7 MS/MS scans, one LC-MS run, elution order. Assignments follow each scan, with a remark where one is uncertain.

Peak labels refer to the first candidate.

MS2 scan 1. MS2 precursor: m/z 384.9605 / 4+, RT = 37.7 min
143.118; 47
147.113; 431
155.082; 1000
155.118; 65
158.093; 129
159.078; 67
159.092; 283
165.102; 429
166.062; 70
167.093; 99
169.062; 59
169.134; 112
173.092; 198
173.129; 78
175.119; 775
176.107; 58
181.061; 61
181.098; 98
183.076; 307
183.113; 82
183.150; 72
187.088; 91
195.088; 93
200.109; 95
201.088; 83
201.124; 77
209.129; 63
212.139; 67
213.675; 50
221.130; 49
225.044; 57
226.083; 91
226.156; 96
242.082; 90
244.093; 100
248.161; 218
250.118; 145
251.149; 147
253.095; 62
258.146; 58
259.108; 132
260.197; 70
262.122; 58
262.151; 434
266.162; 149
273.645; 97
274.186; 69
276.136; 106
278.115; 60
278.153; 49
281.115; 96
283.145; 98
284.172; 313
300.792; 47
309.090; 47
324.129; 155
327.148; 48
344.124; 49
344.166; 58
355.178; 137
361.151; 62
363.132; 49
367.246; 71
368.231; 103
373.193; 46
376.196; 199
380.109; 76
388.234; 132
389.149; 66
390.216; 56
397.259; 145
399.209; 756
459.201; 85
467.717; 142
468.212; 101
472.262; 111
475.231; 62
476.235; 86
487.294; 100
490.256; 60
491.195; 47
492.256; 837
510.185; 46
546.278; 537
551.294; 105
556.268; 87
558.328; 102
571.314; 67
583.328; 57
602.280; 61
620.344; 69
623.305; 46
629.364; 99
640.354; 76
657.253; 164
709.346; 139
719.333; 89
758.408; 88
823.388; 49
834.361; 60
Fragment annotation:
  147.11 y1 +K
  248.16 y2 +T
  487.29 y5 +GT(-h2o)V
  558.33 y6 +A
  629.36 y7 +A
  758.41 y8 +E
  226.16 b2 +KP
  373.19 b3 +M(ox)
  472.26 b4 +V
  390.22 b7^2 +LGH
  490.26 b9^2 +EA
  209.13 b2-17
  355.18 b3-18
  284.17 b5-18^2
Suggested sequence: KPM(ox)VLGHEAAGT(-h2o)VTK (outside chance)

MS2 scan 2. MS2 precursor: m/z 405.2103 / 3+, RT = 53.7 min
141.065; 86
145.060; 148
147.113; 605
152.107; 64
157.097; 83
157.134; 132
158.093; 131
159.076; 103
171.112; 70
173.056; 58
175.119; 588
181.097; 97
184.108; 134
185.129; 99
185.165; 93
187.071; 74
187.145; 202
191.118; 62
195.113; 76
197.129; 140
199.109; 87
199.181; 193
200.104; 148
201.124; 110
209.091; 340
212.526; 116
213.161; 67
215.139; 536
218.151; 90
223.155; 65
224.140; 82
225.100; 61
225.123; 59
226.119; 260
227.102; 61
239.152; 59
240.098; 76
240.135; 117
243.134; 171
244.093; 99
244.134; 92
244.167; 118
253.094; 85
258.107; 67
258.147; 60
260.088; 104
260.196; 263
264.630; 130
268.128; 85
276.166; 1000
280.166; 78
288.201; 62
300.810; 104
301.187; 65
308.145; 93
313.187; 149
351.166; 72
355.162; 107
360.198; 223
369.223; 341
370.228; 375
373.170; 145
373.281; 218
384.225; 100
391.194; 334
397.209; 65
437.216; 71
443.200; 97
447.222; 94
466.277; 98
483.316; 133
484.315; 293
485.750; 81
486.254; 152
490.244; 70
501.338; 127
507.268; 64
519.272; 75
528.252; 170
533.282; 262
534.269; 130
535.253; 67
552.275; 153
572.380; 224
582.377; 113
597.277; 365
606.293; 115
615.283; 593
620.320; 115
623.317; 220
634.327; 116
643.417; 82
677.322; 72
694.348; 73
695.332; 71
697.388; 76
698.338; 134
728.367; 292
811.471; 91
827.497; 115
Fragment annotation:
  175.12 y1 +R
  276.17 y2 +T
  391.19 y3 +D
  528.25 y4 +H
  264.63 y4^2
  615.28 y5 +S
  308.15 y5^2
  728.37 y6 +I
  485.75 y8^2 +EI
  373.17 b3 +DKE
  486.25 b4 +I
  158.09 y1-17
  597.28 y5-18
  226.12 b2-18
  227.10 b2-17
  355.16 b3-18
  484.32 int KEII
Suggested sequence: DKEIISHDTR (secure)
From protein: NADH-cytochrome b5 reductase 3 (Cyb5r3, P20070)

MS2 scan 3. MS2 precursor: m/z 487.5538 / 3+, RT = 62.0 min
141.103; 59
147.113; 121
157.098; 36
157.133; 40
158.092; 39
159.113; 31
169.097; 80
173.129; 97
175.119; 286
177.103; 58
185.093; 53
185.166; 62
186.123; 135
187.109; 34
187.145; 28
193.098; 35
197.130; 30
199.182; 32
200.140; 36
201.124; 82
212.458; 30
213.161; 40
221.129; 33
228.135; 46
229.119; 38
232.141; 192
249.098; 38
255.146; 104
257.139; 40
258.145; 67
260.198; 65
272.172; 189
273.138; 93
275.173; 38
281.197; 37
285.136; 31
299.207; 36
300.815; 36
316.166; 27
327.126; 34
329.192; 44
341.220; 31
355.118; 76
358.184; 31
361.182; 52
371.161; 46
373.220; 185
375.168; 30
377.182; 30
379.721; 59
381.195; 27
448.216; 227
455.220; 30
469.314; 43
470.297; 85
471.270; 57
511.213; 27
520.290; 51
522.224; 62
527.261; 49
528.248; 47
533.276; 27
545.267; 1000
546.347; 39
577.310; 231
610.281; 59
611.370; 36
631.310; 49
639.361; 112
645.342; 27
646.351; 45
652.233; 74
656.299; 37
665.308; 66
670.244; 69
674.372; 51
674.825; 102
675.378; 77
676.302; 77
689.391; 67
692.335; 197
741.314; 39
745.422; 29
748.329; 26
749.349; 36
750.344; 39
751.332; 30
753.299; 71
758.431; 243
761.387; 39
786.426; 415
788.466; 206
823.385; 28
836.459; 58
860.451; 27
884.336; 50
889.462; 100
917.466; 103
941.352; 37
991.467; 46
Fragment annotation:
  175.12 y1 +R
  272.17 y2 +P
  373.22 y3 +T
  520.29 y4 +F
  577.31 y5 +G
  692.34 y6 +D
  665.31 y11^2
  670.24 b5
  884.34 b7 +VD
  941.35 b8 +G
  158.09 y1-17
  255.15 y2-17
  656.30 y11-18^2
  652.23 b5-18
Suggested sequence: MC(cam)H(cam)PSVDGFTPR (uncertain) / (cam)-MC(cam)HPSVDGFTPR (outside chance)

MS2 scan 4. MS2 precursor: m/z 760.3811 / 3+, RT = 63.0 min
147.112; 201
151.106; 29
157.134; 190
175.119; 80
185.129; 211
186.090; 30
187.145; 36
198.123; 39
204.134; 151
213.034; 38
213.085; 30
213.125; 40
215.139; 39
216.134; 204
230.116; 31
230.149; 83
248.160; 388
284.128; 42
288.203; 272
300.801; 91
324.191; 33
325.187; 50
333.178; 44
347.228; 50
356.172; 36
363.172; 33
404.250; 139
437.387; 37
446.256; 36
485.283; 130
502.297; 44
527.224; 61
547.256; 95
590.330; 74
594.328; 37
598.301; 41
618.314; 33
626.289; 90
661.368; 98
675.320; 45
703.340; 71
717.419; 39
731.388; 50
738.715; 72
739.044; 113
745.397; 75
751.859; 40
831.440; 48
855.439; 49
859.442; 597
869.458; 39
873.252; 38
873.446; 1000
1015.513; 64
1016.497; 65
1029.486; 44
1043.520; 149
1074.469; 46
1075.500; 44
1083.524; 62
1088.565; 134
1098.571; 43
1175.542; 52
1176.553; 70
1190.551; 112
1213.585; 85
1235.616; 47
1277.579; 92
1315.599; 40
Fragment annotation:
  147.11 y1 +K
  248.16 y2 +T
  347.23 y3 +V
  404.25 y4 +G
  590.33 y5 +W
  661.37 y6 +A
  873.45 y8 +PD
  1088.57 y10 +SK
  1235.62 y11 +M(ox)
  618.31 y11^2
  185.13 b2 +IA
  485.28 b5 +SGR
  745.40 b7 +PY
  859.44 b8 +N
  1043.52 b10 +PS
  1190.55 b11 +M(ox)
  1277.58 b12 +S
  703.34 b13^2 +K
  230.15 y2-18
  855.44 y8-18
  157.13 a2
  738.72 precursor-64^3
  198.12 int SK-18
  216.13 int SK
  363.17 int M(ox)SK
  527.22 int PDAWG
  547.26 int PSM(ox)SK
  626.29 int PDAWGV
  739.04 precursor-64^3 iso1
Suggested sequence: IASGRPYNPSM(ox)SKPDAWGVTK selected as M+1 (secure)

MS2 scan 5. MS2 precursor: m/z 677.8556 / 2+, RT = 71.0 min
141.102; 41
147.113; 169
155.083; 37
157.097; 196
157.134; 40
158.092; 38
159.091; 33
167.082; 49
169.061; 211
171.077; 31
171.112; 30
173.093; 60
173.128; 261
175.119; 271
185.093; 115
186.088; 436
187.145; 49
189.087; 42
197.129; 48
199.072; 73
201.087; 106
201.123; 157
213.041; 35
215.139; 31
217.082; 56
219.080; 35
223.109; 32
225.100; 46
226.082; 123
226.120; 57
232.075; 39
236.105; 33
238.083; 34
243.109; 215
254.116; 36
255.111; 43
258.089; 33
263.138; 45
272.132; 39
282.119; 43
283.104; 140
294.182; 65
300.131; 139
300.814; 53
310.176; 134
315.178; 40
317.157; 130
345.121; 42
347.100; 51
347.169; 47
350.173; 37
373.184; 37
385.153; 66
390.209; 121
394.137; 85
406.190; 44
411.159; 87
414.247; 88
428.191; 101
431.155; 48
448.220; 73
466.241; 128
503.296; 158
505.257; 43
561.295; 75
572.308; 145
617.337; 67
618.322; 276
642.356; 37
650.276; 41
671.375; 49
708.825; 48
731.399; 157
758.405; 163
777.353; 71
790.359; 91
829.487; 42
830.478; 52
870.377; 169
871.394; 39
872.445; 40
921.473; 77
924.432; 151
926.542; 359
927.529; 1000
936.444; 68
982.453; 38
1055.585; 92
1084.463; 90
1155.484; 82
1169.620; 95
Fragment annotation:
  175.12 y1 +R
  390.21 y3 +TN
  503.30 y4 +I
  618.32 y5 +N(deam)
  731.40 y6 +L
  830.48 y7 +V
  927.53 y8 +P
  1055.59 y9 +Q
  1169.62 y10 +N
  186.09 b2 +GQ
  300.13 b3 +N
  428.19 b4 +Q
  373.18 y3-17
  169.06 b2-17
  282.12 b3-18
  283.10 b3-17
  411.16 b4-17
  158.09 a2
  272.13 a3
Suggested sequence: GQNQPVLN(deam)ITNR (secure)
From protein: Carbamoyl-phosphate synthase [ammonia], mitochondrial (Cps1, P07756)

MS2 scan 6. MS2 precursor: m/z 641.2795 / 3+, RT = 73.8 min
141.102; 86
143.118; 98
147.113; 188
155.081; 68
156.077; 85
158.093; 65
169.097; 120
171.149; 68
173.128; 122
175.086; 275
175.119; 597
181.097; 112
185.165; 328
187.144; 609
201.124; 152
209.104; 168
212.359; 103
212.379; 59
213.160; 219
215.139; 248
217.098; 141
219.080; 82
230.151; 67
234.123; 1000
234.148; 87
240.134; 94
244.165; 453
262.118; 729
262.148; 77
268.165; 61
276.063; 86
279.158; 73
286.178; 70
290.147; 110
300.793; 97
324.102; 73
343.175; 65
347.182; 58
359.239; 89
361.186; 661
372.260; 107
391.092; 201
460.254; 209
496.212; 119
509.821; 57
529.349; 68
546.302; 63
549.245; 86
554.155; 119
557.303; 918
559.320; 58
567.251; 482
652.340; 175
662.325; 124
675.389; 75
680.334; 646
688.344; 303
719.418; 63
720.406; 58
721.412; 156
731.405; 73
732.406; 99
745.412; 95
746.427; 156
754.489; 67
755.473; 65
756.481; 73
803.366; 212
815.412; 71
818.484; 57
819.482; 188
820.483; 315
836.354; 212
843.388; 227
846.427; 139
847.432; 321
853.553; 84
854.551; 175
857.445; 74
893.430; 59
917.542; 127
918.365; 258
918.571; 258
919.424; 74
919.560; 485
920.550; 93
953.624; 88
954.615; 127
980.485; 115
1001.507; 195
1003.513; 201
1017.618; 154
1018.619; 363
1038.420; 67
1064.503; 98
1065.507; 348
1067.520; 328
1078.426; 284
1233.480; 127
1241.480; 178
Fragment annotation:
  175.12 y1 +R
  290.15 y2 +D
  460.25 y4 +AV
  557.30 y5 +P
  279.16 y5^2
  688.34 y6 +M
  803.37 y7 +D
  1078.43 y9 +C(cam)D
  1241.48 y10 +Y
  209.10 b2 +HA
  496.21 b5 +TGE
  567.25 b6 +A
  680.33 b7 +I
  843.39 b8 +Y
  1233.48 b11 +C(cam)DD
  158.09 y1-17
  175.09 b4-18^2
  549.25 b6-18
  662.33 b7-18
  652.34 a7
  268.17 int PAV
  391.09 int C(cam)DD
  554.16 int YC(cam)DD
Suggested sequence: HATGEAIYC(cam)DDMPAVDR selected as M+1 (secure)
From protein: Aldehyde oxidase 1 (Aox1, Q9Z0U5)

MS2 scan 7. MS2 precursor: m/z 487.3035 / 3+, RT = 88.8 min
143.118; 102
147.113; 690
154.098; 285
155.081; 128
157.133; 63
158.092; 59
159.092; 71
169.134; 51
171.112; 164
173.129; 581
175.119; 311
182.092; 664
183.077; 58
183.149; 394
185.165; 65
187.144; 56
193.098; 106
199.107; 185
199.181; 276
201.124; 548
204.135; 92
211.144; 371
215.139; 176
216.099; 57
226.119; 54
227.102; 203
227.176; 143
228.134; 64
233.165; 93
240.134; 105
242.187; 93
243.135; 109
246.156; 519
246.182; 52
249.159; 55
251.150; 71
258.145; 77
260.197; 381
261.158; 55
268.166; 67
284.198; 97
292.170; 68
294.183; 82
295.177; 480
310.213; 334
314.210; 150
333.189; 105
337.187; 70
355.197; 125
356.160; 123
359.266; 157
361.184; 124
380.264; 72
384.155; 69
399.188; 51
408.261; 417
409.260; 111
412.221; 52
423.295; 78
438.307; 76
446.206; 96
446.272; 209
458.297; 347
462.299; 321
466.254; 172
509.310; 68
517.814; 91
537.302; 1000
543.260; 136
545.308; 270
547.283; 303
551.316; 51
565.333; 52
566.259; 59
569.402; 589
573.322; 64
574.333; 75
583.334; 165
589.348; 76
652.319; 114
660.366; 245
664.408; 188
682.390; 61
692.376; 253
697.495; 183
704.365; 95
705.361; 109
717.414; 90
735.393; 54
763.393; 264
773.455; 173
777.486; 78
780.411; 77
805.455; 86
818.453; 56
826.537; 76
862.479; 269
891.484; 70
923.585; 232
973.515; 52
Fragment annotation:
  147.11 y1 +K
  260.20 y2 +L
  359.27 y3 +V
  569.40 y5 +PI
  697.50 y6 +K
  826.54 y7 +E
  923.59 y8 +P
  462.30 y8^2
  517.81 y9^2 +E(-h2o)
  537.30 b5
  763.39 b7 +PE
  891.48 b8 +K
  551.32 b10^2 +PI
  242.19 y2-18
  182.09 b2-18
  183.08 b2-17
  295.18 b3-18
  408.26 b4-18
  509.31 a5
  310.21 int PIV
  337.19 int PEK-18
  355.20 int PEK
  423.30 int PIVL
  438.31 int KPIV
  565.33 int PEKPI
Suggested sequence: QAILE(-h2o)PEKPIVLK (probable)
From protein: Cytochrome P450 3A2 (Cyp3a2, P05183)

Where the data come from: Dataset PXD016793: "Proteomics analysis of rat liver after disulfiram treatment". The sample was sourced from Rattus norvegicus. The protein sample was treated with trypsin for digestion. Which instrument and fragmentation? Q Exactive and HCD.